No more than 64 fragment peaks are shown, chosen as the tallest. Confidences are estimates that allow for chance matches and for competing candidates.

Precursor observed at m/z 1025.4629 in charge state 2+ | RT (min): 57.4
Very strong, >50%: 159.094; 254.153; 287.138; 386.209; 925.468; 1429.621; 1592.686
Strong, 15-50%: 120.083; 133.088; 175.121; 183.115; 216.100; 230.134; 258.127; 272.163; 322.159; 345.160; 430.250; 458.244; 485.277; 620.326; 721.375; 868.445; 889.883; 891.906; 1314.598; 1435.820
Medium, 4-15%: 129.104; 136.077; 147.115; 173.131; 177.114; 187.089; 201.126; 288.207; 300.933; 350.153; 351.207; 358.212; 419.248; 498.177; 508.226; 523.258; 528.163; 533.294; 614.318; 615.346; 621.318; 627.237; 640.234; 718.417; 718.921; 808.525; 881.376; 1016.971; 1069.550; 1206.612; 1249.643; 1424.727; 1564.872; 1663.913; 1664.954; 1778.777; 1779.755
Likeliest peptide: ISAWYDN(-17.03)EYGFTSNMIR
ID confidence: fair, 70%
Alternative assignments: anything else, speculative, 30%
Observed mass: 2048.911 Da
Annotation:
* 159.094 = imm. W
* 1429.621 = y_12
* 1592.686 = y_13
* 925.468 = y_8
* 254.153 = b_3-H2O
* 721.375 = y_6
* 430.250 = a_4
* 175.121 = y_1
* 258.127 = int AW
* 183.115 = b_2-H2O
* 345.160 = int SAW
* 1314.598 = y_11
* 620.326 = y_5
* 272.163 = b_3
* 868.445 = y_7
* 889.883 = y_14++
* 458.244 = b_4
* 120.083 = imm. F
* 322.159 = int WY-CO
* 230.134 = int AW-CO
* 136.077 = imm. Y
* 201.126 = b_2
* 288.207 = y_2
* 508.226 = int SAWY
* 533.294 = y_4
* 1778.777 = y_14
* 419.248 = y_3
* 173.131 = a_2
* 350.153 = int WY
* 881.376 = y_14-NH3++

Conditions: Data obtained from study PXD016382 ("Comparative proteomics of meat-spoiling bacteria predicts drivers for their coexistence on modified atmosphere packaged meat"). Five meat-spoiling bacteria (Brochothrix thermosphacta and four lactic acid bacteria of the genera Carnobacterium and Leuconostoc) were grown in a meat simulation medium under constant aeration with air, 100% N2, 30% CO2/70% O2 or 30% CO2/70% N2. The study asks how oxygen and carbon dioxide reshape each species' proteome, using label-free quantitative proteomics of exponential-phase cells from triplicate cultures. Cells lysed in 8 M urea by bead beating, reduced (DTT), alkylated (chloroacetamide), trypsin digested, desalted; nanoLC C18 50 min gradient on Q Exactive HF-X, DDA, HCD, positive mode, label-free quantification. Proteins were cut into peptides with trypsin. Recorded with HCD fragmentation (instrument: Q Exactive HF-X).